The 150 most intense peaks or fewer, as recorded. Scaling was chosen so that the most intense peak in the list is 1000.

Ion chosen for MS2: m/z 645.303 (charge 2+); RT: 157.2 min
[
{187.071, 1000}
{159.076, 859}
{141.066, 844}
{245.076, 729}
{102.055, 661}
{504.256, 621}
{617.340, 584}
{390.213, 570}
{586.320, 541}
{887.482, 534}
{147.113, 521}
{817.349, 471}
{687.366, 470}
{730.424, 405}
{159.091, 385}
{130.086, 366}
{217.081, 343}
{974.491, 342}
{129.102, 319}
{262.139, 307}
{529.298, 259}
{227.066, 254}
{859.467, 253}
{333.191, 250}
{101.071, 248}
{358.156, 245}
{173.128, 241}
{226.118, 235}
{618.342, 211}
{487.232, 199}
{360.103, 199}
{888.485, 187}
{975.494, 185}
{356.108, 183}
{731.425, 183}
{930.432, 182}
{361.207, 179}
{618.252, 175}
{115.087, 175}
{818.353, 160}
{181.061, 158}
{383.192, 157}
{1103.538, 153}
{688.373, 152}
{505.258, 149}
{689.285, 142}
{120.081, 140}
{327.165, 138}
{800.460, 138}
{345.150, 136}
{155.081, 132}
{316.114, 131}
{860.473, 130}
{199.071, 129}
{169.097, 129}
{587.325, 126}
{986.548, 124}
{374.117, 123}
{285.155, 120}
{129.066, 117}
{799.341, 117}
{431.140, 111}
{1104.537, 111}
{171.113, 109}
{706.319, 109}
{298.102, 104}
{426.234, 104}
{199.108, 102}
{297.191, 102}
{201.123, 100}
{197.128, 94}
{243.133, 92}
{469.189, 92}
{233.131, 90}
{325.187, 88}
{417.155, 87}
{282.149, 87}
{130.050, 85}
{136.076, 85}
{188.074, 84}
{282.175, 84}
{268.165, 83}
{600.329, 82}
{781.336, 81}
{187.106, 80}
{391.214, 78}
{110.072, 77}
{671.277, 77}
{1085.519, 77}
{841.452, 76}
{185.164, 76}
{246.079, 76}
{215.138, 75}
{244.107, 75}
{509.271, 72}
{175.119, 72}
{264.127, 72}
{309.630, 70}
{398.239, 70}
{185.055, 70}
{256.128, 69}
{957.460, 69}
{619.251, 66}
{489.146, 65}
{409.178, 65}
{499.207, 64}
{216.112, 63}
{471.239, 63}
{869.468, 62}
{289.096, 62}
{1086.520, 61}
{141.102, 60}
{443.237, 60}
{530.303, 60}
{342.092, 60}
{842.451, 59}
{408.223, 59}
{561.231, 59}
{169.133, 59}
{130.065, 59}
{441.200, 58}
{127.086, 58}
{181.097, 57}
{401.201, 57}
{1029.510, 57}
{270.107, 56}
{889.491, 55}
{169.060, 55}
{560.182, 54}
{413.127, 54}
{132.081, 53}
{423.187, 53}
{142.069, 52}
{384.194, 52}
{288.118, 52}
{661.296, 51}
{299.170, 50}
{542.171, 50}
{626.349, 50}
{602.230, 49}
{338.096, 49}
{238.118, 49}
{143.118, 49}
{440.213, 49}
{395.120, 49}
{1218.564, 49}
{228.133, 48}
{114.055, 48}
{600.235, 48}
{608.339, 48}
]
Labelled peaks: y(1) = 147.113; y(2) = 333.191; y(3) = 390.213; y(4) = 504.256; y(5) = 617.340; y(6) = 730.424; y(7) = 859.467; y(8) = 974.491; y(9) = 1103.538; y(10) = 1218.564; b(2) = 187.071; b(3) = 316.114; b(4) = 431.140; b(5) = 560.182; y(1)-H2O = 129.102; y(1)-NH3 = 130.086; y(4)-NH3 = 487.232; y(7)-H2O = 841.452; y(8)-NH3 = 957.460; y(9)-H2O = 1085.519; b(2)-H2O = 169.060; b(3)-H2O = 298.102; b(4)-H2O = 413.127; b(5)-H2O = 542.171; a(2) = 159.076; a(3) = 288.118; int LNG = 285.155; int DED-H2O = 342.092; int EDE-H2O = 356.108; int DED = 360.103; int EDE = 374.117; int LLNG = 398.239; int DEDE = 489.146; E immonium = 102.055; W immonium = 159.091; b(2) 13C = 188.074; y(3) 13C = 391.214; y(4) 13C = 505.258; y(5) 13C = 618.342; y(6) 13C = 731.425; y(7)-H2O 13C = 842.451; y(7) 13C = 860.473; y(8) 13C = 975.494; y(9)-H2O 13C = 1086.520; y(9) 13C = 1104.537
Candidate: ADEDELLNGWK - 0.99
Modifications: none
Formula: C56H84N14O21
Backbone bonds with an ion: 10 of 10
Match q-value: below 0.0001
From protein: Chaperone protein HtpG (htpG, Q7WQ31)
Location: 188-198
Measured neutral mass: 1288.591 Da

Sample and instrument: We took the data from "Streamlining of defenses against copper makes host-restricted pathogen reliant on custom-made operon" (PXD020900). The sample was prepared from Bordetella bronchiseptica. The sample: material: cells; medium: Stainer-Scholte medium. Digestion of the proteins employed trypsin. Instrument = Q Exactive.